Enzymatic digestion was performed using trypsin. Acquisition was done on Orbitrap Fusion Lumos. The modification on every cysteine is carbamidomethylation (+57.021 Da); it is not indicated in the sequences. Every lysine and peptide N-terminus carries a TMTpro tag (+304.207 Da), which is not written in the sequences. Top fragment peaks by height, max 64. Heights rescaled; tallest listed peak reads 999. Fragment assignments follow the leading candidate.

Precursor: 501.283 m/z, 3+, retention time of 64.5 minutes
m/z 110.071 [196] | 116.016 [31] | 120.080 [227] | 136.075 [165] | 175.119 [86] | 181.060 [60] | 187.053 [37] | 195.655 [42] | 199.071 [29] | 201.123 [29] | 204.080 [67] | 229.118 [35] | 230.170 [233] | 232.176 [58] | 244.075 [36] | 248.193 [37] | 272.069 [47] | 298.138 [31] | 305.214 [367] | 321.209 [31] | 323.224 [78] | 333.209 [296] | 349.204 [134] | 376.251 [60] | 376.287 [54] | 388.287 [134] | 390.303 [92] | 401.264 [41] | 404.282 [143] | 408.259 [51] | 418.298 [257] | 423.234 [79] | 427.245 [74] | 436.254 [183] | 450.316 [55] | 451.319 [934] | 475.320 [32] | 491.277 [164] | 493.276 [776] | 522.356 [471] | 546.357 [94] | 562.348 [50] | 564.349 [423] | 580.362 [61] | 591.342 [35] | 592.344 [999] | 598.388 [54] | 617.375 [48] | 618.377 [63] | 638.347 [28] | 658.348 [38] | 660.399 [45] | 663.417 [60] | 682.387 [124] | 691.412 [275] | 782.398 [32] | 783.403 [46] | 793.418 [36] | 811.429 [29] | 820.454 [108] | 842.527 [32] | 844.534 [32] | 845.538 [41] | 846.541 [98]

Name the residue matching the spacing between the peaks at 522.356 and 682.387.
Spacing 160.031 -> cysteine (C) with carbamidomethylation, residue mass 160.031.

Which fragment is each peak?
y(1) (451.319); y(2) (522.356); y(3) (682.387); y(4) (811.429); b(1) (436.254); b(2) (493.276); b(3) (592.344); b(4) (691.412); b(5) (820.454); y(4)-H2O (793.418); a(1) (408.259); a(3) (564.349); a(4) (663.417); int VE-CO (201.123); int VE (229.118); intact tag (305.214)

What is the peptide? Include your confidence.
MGVVECAK (prob. 99%)

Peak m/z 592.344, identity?
You are looking at b(3) at m/z 592.344, which corresponds to the first 3 residues (MGV), charge 1+.

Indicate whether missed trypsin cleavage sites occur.
No missed sites.